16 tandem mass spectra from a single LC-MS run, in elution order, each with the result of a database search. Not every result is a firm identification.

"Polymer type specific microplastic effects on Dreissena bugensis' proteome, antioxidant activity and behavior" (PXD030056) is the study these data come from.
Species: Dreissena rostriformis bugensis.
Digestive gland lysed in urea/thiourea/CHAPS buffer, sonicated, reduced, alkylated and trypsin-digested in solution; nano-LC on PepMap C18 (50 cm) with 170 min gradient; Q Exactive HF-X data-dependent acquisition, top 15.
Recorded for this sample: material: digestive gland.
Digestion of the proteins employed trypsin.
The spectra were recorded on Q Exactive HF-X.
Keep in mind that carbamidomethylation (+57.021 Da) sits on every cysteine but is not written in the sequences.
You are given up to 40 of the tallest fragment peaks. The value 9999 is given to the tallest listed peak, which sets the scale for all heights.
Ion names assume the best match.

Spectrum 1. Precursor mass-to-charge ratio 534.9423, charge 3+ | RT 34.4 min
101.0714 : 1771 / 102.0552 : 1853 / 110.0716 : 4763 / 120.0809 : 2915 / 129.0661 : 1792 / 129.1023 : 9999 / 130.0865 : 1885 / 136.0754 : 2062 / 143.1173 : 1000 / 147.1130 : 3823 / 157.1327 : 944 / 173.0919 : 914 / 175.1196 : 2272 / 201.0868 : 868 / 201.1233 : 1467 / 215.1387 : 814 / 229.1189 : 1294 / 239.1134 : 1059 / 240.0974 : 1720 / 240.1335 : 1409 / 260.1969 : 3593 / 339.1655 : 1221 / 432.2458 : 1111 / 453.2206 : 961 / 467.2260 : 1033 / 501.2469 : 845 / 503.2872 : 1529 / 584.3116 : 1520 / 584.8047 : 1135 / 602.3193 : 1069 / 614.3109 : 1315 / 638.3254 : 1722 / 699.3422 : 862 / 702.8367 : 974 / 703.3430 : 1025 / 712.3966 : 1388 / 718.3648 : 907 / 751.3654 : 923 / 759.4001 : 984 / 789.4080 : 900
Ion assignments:
147.1130 → y1+ +K
260.1969 → y2+ +L
432.2458 → y4+ +GD
503.2872 → y5+ +A
718.3648 → y7+ +SQ
789.4080 → y8+ +A
614.3109 → b12++
129.1023 → y1-H2O+
130.0865 → y1-NH3+
239.1134 → b2-H2O+
240.0974 → b2-NH3+
339.1655 → b3-NH3+
467.2260 → b4-H2O+
101.0714 → a1+
102.0552 → imm. E
Top hit: QQVEKAEASQAGDLK as its M+1 isotope
How sure: secure
PTMs: none
Molecular formula: C66H112N20O26
Cleavages seen: 7 of 14
Neutral mass: 1601.805 Da (M+1 peak)

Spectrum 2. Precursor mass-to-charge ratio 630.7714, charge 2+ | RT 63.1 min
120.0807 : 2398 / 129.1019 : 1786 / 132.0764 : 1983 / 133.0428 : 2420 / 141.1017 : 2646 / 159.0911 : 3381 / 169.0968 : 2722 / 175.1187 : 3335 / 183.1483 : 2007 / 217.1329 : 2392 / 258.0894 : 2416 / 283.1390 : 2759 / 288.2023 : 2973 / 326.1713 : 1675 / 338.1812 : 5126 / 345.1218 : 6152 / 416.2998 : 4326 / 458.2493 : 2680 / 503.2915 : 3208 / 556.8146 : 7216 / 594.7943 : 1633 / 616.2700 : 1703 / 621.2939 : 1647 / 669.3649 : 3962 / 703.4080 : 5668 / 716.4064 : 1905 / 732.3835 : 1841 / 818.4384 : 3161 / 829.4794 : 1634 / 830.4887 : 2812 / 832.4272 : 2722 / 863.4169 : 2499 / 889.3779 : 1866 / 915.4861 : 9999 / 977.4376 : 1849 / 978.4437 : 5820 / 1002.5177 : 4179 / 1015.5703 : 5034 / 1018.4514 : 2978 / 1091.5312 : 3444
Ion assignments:
175.1187 → y1+ +R
338.1812 → y2+ +Y
616.2700 → y4+ +YD
889.3779 → y6+ +CI
133.0428 → imm. C(cam)
Top hit: NQECIYDYR
How sure: uncertain
Neutral mass: 1259.528 Da

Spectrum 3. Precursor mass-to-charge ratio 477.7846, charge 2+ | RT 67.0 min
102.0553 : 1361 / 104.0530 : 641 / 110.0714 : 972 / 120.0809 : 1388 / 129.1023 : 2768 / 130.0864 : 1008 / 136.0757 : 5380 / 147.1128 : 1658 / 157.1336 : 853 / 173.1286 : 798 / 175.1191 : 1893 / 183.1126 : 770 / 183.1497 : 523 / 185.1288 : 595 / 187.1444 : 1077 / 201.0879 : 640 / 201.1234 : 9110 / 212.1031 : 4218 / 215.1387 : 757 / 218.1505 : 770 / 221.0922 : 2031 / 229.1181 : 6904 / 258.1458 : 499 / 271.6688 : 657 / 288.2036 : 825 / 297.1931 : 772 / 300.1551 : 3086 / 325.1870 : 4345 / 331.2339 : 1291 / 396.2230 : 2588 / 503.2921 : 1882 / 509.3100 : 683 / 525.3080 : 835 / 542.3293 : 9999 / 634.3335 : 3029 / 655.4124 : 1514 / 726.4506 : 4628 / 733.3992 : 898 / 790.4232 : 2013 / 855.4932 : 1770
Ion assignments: none made
Top hit: unassigned
Neutral mass: 953.555 Da

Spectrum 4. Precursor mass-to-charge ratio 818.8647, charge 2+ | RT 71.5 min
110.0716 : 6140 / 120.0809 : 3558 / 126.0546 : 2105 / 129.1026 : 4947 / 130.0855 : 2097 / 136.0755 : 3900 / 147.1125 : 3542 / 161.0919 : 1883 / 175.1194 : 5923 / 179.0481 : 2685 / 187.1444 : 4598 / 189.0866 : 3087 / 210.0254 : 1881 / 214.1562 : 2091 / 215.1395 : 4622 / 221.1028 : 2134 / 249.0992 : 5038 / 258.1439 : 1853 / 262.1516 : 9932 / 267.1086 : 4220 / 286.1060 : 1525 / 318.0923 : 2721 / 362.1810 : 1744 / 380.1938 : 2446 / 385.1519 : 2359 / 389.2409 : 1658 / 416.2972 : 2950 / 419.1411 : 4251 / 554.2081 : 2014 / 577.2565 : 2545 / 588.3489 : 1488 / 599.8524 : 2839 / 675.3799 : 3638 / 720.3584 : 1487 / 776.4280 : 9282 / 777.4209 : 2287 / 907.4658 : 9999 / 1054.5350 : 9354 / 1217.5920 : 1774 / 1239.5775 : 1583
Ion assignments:
175.1194 → y1+ +R
416.2972 → y3+ +KI
588.3489 → y5+ +GD
675.3799 → y6+ +S
776.4280 → y7+ +T
907.4658 → y8+ +M
1054.5350 → y9+ +F
1217.5920 → y10+ +Y
189.0866 → b2+ +TS
419.1411 → b4+ +DD
286.1060 → b3-H2O+
161.0919 → a2+
318.0923 → int(SDD)
120.0809 → imm. F
136.0755 → imm. Y
Top hit: TSDDYFMTSGDKIR as its M+1 isotope
How sure: probable
PTMs: none
Molecular formula: C69H106N18O26S
Cleavages seen: 9 of 13
Neutral mass: 1635.715 Da (M+1 peak)

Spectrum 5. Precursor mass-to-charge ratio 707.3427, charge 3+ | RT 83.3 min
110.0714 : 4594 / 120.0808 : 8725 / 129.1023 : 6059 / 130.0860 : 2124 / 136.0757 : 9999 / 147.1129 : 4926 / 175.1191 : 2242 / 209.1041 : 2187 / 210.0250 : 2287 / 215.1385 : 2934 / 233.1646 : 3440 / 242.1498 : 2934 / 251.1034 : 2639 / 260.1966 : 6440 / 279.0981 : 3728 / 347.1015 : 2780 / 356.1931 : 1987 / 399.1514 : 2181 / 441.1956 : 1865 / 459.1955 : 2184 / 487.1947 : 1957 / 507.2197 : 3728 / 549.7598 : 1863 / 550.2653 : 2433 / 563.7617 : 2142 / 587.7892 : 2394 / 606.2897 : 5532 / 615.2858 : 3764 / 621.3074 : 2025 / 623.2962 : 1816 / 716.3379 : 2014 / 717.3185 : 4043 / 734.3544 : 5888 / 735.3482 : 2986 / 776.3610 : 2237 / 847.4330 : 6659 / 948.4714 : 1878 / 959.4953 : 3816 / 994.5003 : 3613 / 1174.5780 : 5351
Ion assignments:
147.1129 → y1+ +K
260.1966 → y2+ +I
606.2897 → y5+ +CAD
734.3544 → y6+ +Q
847.4330 → y7+ +L
994.5003 → y8+ +F
279.0981 → b2+ +YD
487.1947 → b4+ +AH
615.2858 → b5+ +K
507.2197 → b9++
563.7617 → b10++ +L
129.1023 → y1-H2O+
130.0860 → y1-NH3+
716.3379 → y6-H2O+
717.3185 → y6-NH3+
441.1956 → b8-NH3++
251.1034 → a2+
459.1955 → a4+
209.1041 → int(AH)
242.1498 → int(LQ)
347.1015 → int(CAD)
399.1514 → int(PGED)
110.0714 → imm. H
120.0808 → imm. F
136.0757 → imm. Y
Top hit: YDAHKPGEDLFLQCADIK
How sure: favoured
Neutral mass: 2119.006 Da

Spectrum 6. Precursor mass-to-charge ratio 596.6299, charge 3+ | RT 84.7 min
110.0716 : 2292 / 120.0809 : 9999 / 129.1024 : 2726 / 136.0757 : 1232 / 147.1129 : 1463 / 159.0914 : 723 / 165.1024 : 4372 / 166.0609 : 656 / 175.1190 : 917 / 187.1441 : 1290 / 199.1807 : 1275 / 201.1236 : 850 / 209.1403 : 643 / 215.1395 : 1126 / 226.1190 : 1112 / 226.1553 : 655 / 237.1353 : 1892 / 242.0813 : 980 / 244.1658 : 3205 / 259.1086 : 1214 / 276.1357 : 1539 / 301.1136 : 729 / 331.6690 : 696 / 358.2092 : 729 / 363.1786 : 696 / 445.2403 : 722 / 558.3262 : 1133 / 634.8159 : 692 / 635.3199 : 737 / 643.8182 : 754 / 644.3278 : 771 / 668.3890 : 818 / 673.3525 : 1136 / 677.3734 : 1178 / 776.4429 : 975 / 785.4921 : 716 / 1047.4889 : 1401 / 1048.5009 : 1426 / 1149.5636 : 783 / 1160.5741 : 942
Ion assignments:
147.1129 → y1+ +K
244.1658 → y2+ +P
358.2092 → y3+ +N
445.2403 → y4+ +S
558.3262 → y5+ +I
673.3525 → y6+ +D
643.8182 → y11++
276.1357 → b2+ +FQ
129.1024 → y1-H2O+
226.1553 → y2-H2O+
634.8159 → y11-H2O++
259.1086 → b2-NH3+
201.1236 → int(IS)
226.1190 → int(QP)
363.1786 → int(PQH)
110.0716 → imm. H
120.0809 → imm. F
635.3199 → y11-H2O++ iso1
Top hit: FQPQHTDFLDISNPK as its M+1 isotope
How sure: secure
PTMs: none
Molecular formula: C81H119N21O25
Cleavages seen: 8 of 14
Neutral mass: 1786.868 Da (M+1 peak)

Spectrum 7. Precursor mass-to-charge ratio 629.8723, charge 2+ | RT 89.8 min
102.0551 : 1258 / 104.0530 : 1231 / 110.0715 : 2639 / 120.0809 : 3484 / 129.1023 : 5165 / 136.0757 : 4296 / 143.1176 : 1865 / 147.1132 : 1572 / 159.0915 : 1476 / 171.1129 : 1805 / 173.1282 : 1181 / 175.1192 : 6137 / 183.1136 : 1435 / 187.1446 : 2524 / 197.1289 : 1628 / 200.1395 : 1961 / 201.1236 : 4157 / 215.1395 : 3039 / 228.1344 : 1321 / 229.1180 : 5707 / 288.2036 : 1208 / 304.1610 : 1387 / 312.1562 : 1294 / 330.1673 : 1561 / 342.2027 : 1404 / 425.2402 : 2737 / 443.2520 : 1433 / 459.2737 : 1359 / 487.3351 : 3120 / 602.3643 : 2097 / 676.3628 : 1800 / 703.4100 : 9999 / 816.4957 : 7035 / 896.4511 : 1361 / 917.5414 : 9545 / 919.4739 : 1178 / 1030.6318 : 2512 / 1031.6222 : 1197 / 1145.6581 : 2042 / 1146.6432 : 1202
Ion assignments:
175.1192 → y1+ +R
487.3351 → y4+ +ALK
602.3643 → y5+ +D
703.4100 → y6+ +T
816.4957 → y7+ +I
917.5414 → y8+ +T
459.2737 → y8++
1030.6318 → y9+ +I
1145.6581 → y10+ +D
229.1180 → b2+ +ID
342.2027 → b3+ +I
443.2520 → b4+ +T
425.2402 → b4-H2O+
201.1236 → a2+
187.1446 → int(IT-CO)
197.1289 → int(IT-H2O)
215.1395 → int(IT)
312.1562 → int(DIT-H2O)
330.1673 → int(DIT)
Top hit: IDITITDALKR
How sure: secure
PTMs: none
Molecular formula: C55H99N15O18
Mass error: +0.6 ppm
Cleavages seen: 8 of 10
Neutral mass: 1257.730 Da

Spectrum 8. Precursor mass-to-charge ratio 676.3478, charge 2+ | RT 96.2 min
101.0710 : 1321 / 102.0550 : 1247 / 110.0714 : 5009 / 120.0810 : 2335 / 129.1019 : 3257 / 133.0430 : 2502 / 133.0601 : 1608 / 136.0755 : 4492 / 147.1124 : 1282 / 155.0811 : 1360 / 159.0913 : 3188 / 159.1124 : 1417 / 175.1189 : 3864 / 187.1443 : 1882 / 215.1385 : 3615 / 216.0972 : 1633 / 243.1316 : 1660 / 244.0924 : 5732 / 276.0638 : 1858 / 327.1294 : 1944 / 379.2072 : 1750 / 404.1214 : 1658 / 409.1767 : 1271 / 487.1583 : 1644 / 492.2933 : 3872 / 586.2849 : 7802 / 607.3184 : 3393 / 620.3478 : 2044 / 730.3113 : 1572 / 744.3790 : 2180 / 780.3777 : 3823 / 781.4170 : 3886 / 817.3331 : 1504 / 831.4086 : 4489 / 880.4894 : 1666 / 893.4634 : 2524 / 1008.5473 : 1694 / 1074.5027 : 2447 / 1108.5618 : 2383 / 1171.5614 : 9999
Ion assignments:
175.1189 → y1+ +R
620.3478 → y5+
780.3777 → y6+ +C
893.4634 → y7+ +L
1108.5618 → y9+ +SQ
243.1316 → b2+ +EL
102.0550 → a1+
215.1385 → a2+
101.0710 → imm. Q
120.0810 → imm. F
133.0430 → imm. C(cam)
Top hit: ELSQLCGQFLR as its M+1 isotope
How sure: secure
PTMs: only the fixed ones
Molecular formula: C58H95N17O18S
Cleavages seen: 5 of 10
Neutral mass: 1350.681 Da (M+1 peak)

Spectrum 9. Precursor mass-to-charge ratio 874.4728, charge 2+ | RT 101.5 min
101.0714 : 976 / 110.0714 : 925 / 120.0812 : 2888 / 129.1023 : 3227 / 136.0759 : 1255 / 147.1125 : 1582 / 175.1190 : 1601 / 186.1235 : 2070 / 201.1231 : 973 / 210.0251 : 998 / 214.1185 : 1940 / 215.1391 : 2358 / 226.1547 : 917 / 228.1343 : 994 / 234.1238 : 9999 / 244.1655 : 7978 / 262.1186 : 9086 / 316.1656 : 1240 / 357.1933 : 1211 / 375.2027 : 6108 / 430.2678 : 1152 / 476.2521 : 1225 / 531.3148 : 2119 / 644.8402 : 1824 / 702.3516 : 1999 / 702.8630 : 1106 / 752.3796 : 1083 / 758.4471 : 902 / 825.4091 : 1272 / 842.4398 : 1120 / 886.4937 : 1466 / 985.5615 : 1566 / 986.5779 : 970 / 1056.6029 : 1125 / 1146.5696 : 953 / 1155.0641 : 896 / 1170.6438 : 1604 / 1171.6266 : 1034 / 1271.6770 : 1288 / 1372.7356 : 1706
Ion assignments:
147.1125 → y1+ +K
244.1655 → y2+ +P
430.2678 → y4+ +SV
531.3148 → y5+ +T
758.4471 → y7+ +NI
886.4937 → y8+ +Q
985.5615 → y9+ +V
1056.6029 → y10+ +A
1170.6438 → y11+ +N
1271.6770 → y12+ +T
1372.7356 → y13+ +T
262.1186 → b2+ +NF
375.2027 → b3+ +L
476.2521 → b4+ +T
129.1023 → y1-H2O+
226.1547 → y2-H2O+
357.1933 → b3-H2O+
234.1238 → a2+
215.1391 → int(LT)
228.1343 → int(VQ)
101.0714 → imm. Q
120.0812 → imm. F
Top hit: NFLTTNAVQNITSVPK as its M+1 isotope
How sure: secure
PTMs: none
Molecular formula: C77H127N21O25
Cleavages seen: 12 of 15
Neutral mass: 1746.931 Da (M+1 peak)

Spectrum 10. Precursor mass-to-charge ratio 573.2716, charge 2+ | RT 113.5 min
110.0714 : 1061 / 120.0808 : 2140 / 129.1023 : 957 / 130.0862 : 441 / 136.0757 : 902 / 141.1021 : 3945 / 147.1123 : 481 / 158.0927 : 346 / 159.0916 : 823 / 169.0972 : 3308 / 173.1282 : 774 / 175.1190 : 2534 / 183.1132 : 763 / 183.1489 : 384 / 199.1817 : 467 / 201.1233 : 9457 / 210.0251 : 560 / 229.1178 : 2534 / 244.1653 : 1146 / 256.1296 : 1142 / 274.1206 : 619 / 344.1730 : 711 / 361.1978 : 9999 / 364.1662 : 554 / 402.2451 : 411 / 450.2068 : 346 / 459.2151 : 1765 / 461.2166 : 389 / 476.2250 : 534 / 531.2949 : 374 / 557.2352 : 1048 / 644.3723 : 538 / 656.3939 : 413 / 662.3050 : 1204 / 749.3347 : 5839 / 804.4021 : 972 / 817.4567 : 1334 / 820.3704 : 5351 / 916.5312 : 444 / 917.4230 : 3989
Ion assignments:
175.1190 → y1+ +R
361.1978 → y2+ +W
476.2250 → y3+ +D
662.3050 → y4+ +W
749.3347 → y5+ +S
820.3704 → y6+ +A
917.4230 → y7+ +P
459.2151 → y7++
229.1178 → b2+ +DL
158.0927 → y1-NH3+
344.1730 → y2-NH3+
450.2068 → y7-H2O++
201.1233 → a2+
141.1021 → int(PA-CO)
169.0972 → int(PA)
256.1296 → int(PAS)
274.1206 → int(SW)
557.2352 → int(PASWD)
159.0916 → imm. W
Top hit: DLPASWDWR
How sure: secure
PTMs: none
Molecular formula: C53H72N14O15
Mass error: -1.3 ppm
Cleavages seen: 7 of 8
Neutral mass: 1144.529 Da

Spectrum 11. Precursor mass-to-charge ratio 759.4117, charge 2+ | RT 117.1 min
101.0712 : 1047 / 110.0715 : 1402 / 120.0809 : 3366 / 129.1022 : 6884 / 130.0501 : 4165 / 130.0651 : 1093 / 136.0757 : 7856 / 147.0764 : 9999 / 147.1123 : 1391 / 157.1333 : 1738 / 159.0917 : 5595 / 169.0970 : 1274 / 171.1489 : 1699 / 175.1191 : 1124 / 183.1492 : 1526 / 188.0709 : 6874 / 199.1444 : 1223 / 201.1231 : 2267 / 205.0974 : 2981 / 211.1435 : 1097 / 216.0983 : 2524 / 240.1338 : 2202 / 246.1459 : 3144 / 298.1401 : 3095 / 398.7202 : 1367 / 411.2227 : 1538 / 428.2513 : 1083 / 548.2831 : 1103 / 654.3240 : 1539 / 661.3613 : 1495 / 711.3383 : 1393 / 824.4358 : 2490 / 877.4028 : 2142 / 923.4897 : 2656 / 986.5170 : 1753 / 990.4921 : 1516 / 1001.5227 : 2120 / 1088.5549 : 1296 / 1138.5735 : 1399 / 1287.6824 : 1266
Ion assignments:
147.1123 → y1+ +K
877.4028 → y8+
990.4921 → y9+ +L
199.1444 → b2+ +VV
129.1022 → y1-H2O+
171.1489 → a2+
101.0712 → imm. Q
Top hit: VVSQLLAEMDGLNK as its M+1 isotope
How sure: favoured
Other candidates: KELGPM(+15.99)IQGALTSR as its M+1 isotope (outside chance)
The fragments do not clearly separate these candidates.
Neutral mass: 1516.809 Da (M+1 peak)

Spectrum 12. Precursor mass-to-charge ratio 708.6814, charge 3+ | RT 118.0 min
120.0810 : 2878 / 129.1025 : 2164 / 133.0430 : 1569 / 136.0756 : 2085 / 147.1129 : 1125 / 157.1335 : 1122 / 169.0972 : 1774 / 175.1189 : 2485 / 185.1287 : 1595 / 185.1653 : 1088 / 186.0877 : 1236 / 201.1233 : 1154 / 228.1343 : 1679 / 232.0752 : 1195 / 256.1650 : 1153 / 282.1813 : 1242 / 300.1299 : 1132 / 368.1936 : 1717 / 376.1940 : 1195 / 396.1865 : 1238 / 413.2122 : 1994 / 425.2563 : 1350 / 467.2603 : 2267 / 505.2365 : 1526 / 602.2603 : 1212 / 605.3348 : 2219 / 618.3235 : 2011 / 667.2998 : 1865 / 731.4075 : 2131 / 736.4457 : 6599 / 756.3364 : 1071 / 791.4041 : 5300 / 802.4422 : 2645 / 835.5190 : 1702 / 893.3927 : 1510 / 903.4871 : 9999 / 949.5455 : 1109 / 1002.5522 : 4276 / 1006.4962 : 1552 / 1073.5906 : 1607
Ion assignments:
175.1189 → y1+ +R
605.3348 → y5+
791.4041 → y7+ +GE
232.0752 → b2+ +CA
602.2603 → b5+ +EQI
756.3364 → b7-H2O+
133.0430 → a1+
136.0756 → imm. Y
Top hit: CAEQIATLCATLGEYPAVR as its M+1 isotope
How sure: probable
PTMs: only the fixed ones
Molecular formula: C90H147N25O30S2
Cleavages seen: 5 of 18
Neutral mass: 2123.022 Da (M+1 peak)

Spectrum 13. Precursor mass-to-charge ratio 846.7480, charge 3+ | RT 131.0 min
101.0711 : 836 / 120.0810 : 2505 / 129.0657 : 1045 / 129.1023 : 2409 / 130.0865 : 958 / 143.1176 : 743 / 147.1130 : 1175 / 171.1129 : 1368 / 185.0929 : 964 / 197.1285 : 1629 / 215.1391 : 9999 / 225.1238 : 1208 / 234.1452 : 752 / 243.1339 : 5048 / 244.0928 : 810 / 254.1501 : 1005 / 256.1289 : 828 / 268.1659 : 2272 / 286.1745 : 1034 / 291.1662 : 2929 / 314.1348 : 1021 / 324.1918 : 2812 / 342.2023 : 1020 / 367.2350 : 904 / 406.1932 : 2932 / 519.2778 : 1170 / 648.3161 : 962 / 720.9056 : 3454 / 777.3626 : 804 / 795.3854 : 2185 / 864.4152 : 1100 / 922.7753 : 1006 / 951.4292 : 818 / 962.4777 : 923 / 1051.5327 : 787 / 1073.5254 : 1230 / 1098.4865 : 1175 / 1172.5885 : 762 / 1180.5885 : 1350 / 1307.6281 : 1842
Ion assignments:
147.1130 → y1+ +K
1073.5254 → y9+
1172.5885 → y10+ +V
648.3161 → b5+
951.4292 → b8+ +DTS
1098.4865 → b9+ +F
129.1023 → y1-H2O+
130.0865 → y1-NH3+
120.0810 → imm. F
Top hit: DRYNVDTSFPAVVMELSSHEIK as its M+1 isotope
How sure: probable
PTMs: none
Molecular formula: C111H173N29O37S
Cleavages seen: 6 of 21
Neutral mass: 2537.222 Da (M+1 peak)

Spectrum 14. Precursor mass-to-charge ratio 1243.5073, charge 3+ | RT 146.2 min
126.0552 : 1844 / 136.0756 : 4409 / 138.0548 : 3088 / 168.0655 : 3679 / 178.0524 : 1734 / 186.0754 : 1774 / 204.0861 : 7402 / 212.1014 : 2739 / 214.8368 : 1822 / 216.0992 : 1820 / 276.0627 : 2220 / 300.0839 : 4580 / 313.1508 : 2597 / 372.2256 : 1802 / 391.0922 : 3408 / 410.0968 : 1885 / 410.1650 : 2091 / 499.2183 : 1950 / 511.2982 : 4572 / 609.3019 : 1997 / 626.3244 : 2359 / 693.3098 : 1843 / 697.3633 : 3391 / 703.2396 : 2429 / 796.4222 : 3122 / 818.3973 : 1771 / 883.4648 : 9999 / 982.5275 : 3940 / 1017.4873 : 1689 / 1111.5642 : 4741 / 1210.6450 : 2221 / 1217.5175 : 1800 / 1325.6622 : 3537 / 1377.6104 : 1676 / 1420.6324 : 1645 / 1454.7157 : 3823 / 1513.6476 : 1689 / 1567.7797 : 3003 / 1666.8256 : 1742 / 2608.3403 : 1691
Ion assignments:
511.2982 → y4+
626.3244 → y5+ +D
697.3633 → y6+ +A
796.4222 → y7+ +V
883.4648 → y8+ +S
982.5275 → y9+ +V
1111.5642 → y10+ +E
1210.6450 → y11+ +V
1325.6622 → y12+ +D
1454.7157 → y13+ +E
1567.7797 → y14+ +L
276.0627 → b2+ +DC
391.0922 → b3+ +D
609.3019 → y5-NH3+
136.0756 → imm. Y
Top hit: DCDPN(+0.98)TGEADDEGYDDEYVLEDVEVSVADHVQK
How sure: uncertain
Other candidates: DCDPNTGEADDEGYDDEYVLEDVEVSVADHVQK as its M+1 isotope (uncertain)
The extra dalton could be deamidation or an isotope peak.
Neutral mass: 3727.500 Da

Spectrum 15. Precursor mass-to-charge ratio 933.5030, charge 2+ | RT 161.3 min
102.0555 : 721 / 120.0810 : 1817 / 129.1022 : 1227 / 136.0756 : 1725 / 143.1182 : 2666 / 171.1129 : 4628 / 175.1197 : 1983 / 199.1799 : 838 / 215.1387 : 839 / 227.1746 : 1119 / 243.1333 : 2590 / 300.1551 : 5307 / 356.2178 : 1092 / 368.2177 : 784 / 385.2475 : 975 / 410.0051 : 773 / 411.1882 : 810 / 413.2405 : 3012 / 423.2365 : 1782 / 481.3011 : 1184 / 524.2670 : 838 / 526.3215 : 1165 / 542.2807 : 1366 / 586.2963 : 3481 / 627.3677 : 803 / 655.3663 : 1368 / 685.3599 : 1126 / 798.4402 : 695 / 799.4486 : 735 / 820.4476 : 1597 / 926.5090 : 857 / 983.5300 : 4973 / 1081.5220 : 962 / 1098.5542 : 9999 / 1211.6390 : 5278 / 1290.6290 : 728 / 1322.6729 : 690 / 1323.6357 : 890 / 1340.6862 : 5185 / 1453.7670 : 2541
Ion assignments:
175.1197 → y1+ +R
423.2365 → y3+ +FT
586.2963 → y4+ +Y
685.3599 → y5+ +V
798.4402 → y6+ +L
926.5090 → y7+ +Q
983.5300 → y8+ +G
1098.5542 → y9+ +N(+0.98)
1211.6390 → y10+ +L
1340.6862 → y11+ +E
1453.7670 → y12+ +L
171.1129 → b2+ +GL
300.1551 → b3+ +E
413.2405 → b4+ +L
526.3215 → b5+ +L
655.3663 → b6+ +E
1081.5220 → y9-NH3+
1322.6729 → y11-H2O+
143.1182 → a2+
385.2475 → a4+
627.3677 → a6+
199.1799 → int(LL-CO)
215.1387 → int(LE-CO)
227.1746 → int(LL)
243.1333 → int(LE)
356.2178 → int(LEL)
102.0555 → imm. E
120.0810 → imm. F
136.0756 → imm. Y
Top hit: GLELLELN(+0.98)GQLVYFTR
How sure: secure
PTMs: deamidation on N8
Molecular formula: C86H136N20O26
Mass error: -1.1 ppm
Cleavages seen: 13 of 15
Neutral mass: 1864.991 Da

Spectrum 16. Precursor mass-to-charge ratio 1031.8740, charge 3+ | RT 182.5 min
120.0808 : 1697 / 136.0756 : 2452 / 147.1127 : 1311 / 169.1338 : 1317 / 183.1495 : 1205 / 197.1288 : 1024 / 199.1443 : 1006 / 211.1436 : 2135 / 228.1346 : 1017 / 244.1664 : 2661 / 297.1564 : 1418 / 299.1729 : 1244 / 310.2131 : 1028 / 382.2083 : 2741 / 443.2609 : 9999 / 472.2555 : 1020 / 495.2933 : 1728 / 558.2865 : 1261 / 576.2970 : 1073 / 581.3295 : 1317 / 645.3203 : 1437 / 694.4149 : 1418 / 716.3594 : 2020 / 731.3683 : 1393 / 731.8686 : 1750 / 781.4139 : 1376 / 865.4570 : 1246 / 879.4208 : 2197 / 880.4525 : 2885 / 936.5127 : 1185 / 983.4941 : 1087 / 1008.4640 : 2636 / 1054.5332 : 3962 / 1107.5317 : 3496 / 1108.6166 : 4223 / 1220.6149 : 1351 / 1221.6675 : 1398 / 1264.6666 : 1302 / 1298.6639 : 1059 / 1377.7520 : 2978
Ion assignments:
147.1127 → y1+ +K
443.2609 → y4+ +PAQ
558.2865 → y5+ +D
645.3203 → y6+ +S
716.3594 → y7+ +A
879.4208 → y8+ +Y
1008.4640 → y9+ +E
1107.5317 → y10+ +V
1220.6149 → y11+ +L
199.1443 → b2+ +VV
581.3295 → b6+
694.4149 → b7+ +I
936.5127 → b9+ +QN
1298.6639 → b12+ +FSQ
169.1338 → int(PV-CO)
197.1288 → int(PV)
228.1346 → int(VQ)
297.1564 → int(PAQ)
299.1729 → int(VQA)
310.2131 → int(PVI)
120.0808 → imm. F
136.0756 → imm. Y
Top hit: VVEGPVIQNFSQYVQALLVEYASDPAQK as its M+1 isotope
How sure: secure
PTMs: none
Molecular formula: C141H218N34O44
Cleavages seen: 14 of 27
Neutral mass: 3092.600 Da (M+1 peak)